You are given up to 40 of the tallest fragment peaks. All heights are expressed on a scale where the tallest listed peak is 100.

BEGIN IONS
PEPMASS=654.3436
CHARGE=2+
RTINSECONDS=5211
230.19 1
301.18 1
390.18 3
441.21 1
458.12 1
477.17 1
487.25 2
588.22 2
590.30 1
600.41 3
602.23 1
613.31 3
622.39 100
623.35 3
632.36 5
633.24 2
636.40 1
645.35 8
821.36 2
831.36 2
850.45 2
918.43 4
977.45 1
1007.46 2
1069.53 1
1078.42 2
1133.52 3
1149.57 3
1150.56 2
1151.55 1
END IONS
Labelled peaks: 850.45 (b_6); 1133.52 (b_9 +PGE); 645.35 (prec-H2O(2+))
Match: (tmt)-TTGIM(ox)TPGER (0.80)

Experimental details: The sample analysed here came from Rattus norvegicus. Conditions of this sample: strain: Han Wistar (RjHan:WI); time: 12 weeks on diet; diet: CDAA and CSAA animals mixed in one TMT plex. The protein sample was treated with trypsin for digestion. The measurements used Orbitrap Fusion Lumos as the mass spectrometer and CID for fragmentation. Fragment tolerance: 0.5 m/z.